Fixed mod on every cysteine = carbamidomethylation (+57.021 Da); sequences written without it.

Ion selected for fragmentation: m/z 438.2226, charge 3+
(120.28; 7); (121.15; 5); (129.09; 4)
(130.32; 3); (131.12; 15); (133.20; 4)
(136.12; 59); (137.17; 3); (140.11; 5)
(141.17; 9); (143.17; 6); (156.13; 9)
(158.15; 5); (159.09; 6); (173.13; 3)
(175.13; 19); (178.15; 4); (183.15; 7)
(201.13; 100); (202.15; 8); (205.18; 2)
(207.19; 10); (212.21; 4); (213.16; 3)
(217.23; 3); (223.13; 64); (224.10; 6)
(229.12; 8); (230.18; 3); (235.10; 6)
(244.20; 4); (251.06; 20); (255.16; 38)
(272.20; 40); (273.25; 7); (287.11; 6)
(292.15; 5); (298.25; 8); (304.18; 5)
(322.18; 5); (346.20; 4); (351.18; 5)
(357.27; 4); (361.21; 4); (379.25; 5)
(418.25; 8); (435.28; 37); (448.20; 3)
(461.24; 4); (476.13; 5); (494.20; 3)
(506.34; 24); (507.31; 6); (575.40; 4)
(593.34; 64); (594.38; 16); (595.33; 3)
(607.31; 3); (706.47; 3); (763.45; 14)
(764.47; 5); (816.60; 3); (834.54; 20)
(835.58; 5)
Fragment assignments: 175.13 -> y1; 272.20 -> y2; 435.28 -> y3; 506.34 -> y4; 593.34 -> y5; 706.47 -> y6; 763.45 -> y7; 834.54 -> y8; 229.12 -> b2; 607.31 -> b6; 304.18 -> b6(2+); 158.15 -> y1-17; 255.16 -> y2-17; 461.24 -> b4-18; 201.13 -> a2; 136.12 -> Imm-Y; 507.31 -> y4 isotope; 594.38 -> y5 isotope; 764.47 -> y7 isotope; 835.58 -> y8 isotope
Ranked matches:
- DISYAGISAYPR - firm, 99%
Mods: none | Formula: C59H89N15O19 | Precursor neutral mass: 1311.646 Da | Residues whose order the peaks leave open: D1-I2, S3-Y4

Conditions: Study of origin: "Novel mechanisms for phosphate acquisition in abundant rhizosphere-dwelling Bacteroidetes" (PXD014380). The sample originates from Flavobacterium sp. 316. Sample conditions: strain: DSM2064 (UW101); treatment: phosphate replete; dose: 1.4 mM KH2PO4; medium: Minimal A medium with glucose. Proteins were subjected to digestion with trypsin. The spectra were recorded on Orbitrap Fusion ETD. Expect fragment mass errors of up to 0.5 m/z.